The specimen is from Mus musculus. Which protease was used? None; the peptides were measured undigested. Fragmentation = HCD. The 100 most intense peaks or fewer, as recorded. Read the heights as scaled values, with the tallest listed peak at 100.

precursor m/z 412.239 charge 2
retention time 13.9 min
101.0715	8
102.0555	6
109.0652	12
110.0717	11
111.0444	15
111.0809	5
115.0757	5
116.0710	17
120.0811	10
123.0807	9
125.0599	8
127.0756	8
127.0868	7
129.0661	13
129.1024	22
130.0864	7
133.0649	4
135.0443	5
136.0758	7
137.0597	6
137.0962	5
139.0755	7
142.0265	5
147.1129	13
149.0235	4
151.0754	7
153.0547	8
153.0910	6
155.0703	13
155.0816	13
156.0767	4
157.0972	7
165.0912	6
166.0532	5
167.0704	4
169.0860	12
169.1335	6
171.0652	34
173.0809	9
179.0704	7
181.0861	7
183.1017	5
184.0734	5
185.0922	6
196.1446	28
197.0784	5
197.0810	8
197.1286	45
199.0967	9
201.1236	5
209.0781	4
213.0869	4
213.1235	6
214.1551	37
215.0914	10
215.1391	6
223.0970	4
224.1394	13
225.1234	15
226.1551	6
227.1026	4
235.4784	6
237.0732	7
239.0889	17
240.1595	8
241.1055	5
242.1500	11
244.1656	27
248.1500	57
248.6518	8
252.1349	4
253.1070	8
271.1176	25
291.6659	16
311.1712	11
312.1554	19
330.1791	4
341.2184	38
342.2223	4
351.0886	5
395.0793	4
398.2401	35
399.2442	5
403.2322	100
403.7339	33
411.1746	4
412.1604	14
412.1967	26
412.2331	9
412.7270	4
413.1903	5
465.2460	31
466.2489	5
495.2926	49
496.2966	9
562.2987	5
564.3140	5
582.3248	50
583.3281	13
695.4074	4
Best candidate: QISPGPPK
Confidence in the match: confident
Calculated monoisotopic mass: 822.4600 Da
Matched intensity: 54%
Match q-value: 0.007
Organism: Mus musculus
Residues whose order the peaks leave open: none
Interpreted peaks: precursor-H2O²⁺ = 403.2322; y5²⁺ = 248.1500; y6 = 582.3248; y5 = 495.2926; y3 = 341.2184; a2 = 214.1551; y4 = 398.2401; precursor-H2O²⁺+i = 403.7339; b5-H2O = 465.2460; y2 = 244.1656; y1-H2O = 129.1024; b3-NH3 = 312.1554; y6²⁺ = 291.6659; b2-NH3 = 225.1234; y6+i = 583.3281; y1 = 147.1129; b2-H2O = 224.1394; int(PG) = 155.0816; b3-H2O = 311.1712; b2 = 242.1500; y5+i = 496.2966; y5²⁺+i = 248.6518; a1 = 101.0715; int(PG-CO) = 127.0868; y1-NH3 = 130.0864; int(SP-CO) = 157.0972; y2-H2O = 226.1551; int(SP) = 185.0922; b5-H2O+i = 466.2489; y4+i = 399.2442; b6-H2O = 562.2987; y6-H2O = 564.3140; int(IS) = 201.1236; y3+i = 342.2223; y7 = 695.4074; int(PGP) = 252.1349